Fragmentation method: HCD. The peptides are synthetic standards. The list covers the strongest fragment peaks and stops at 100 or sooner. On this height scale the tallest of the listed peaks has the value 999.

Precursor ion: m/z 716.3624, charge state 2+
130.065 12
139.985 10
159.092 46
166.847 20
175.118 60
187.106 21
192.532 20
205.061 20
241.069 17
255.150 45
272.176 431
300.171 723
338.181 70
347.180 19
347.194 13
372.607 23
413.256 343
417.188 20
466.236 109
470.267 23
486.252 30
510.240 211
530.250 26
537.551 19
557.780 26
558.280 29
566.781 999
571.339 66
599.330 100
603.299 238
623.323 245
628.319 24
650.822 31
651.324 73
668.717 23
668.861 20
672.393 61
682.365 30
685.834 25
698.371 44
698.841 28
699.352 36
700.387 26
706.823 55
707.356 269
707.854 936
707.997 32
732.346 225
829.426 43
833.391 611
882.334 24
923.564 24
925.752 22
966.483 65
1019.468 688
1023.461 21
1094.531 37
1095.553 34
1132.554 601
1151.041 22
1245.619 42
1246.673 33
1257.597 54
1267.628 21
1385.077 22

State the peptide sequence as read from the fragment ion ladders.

Precursor record: m/z 716.3624 | charge 2+ | neutral mass 1430.710 Da.

y fragments, read from the C-terminus, starting with one water and one proton (19.018):
y1 175.118: +156.100 = R
y2 338.181: +163.063 = Y
y3 466.236: +128.055 = Q
y4 603.299: +137.063 = H
y5 732.346: +129.047 = E
y6 833.391: +101.045 = T
y7 1019.468: +186.077 = W
y8 1132.554: +113.086 = L/I
y9 1245.619: +113.065 = L/I
From: last y ion; to: whole peptide (MH+); difference: 186.10 = W

We read the b series from the N-terminus, starting from a proton (1.007):
b2 300.171: +299.164 = a gap consistent with L/I + W
b3 413.256: +113.085 = L/I
b4 599.330: +186.074 = W
b5 700.387: +101.057 = T
b6 829.426: +129.039 = E
b7 966.483: +137.057 = H
b8 1094.531: +128.048 = Q
b9 1257.597: +163.066 = Y
Between the last b ion and the whole peptide (MH+ - H2O): 156.11 = R

Peptide match WLLWTEHQYR; calc. mass 1430.710 Da. The mass differences alone cannot distinguish L from I.

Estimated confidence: high
What each peak is: 159.092 Imm-W | 175.118 y1 | 272.176 a2 | 300.171 b2 | 338.181 y2 | 413.256 b3 | 466.236 y3 | 510.240 y7²⁺ | 557.780 y8-H2O²⁺ | 558.280 y8-H2O²⁺ iso1 | 566.781 y8²⁺ | 571.339 a4 | 599.330 b4 | 603.299 y4 | 623.323 y9²⁺ | 682.365 b5-H2O | 700.387 b5 | 707.356 precursor-H2O²⁺ | 707.854 precursor-NH3²⁺ | 732.346 y5 | 829.426 b6 | 833.391 y6 | 966.483 b7 | 1019.468 y7 | 1094.531 b8 | 1132.554 y8 | 1245.619 y9 | 1257.597 b9